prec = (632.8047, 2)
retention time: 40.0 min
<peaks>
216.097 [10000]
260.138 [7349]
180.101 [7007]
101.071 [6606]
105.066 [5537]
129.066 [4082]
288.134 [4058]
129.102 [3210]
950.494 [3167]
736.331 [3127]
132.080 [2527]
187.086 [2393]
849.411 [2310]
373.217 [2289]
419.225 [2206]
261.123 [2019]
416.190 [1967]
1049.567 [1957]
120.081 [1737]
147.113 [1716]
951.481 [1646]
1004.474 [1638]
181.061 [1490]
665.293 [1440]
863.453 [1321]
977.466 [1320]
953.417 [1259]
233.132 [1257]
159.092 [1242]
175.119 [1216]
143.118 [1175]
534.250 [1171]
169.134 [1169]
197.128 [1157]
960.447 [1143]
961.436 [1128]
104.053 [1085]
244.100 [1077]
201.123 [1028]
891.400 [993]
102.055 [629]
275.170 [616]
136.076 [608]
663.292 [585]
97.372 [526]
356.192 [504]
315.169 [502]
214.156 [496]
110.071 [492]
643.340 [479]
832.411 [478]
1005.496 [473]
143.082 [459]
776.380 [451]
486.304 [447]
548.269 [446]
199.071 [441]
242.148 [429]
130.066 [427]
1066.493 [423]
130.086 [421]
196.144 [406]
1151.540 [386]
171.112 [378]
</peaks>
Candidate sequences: {"TWQIAMDGSQK": "almost certain"}
PTMs: none
Matched intensity: 37%
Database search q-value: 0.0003
Measured neutral mass: 1263.595 Da
Ions assigned: 147.113 = y_1 | 275.170 = y_2 | 419.225 = y_4 | 534.250 = y_5 | 665.293 = y_6 | 736.331 = y_7 | 849.411 = y_8 | 977.466 = y_9 | 288.134 = b_2 | 416.190 = b_3 | 129.102 = y_1-H2O | 130.086 = y_1-NH3 | 960.447 = y_9-NH3 | 260.138 = a_2 | 101.071 = imm. Q | 104.053 = imm. M | 159.092 = imm. W
Probable second peptide in the scan: SQVSTEFIPTR [z=2] - 175.119 = y_1 | 216.097 = b_2 | 373.217 = y_3 | 486.304 = y_4 | 950.494 = y_8 | 1049.567 = y_9

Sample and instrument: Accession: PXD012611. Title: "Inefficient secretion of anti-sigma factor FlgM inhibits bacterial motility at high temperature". Species sampled: Escherichia coli. The sample: run type: fraction series; material: cells; pool: peptides of all growth temperatures (37°C and 42°C); extract: high pH reversed-phase peptide fraction. Digestion: trypsin. The measurements were made on Q Exactive.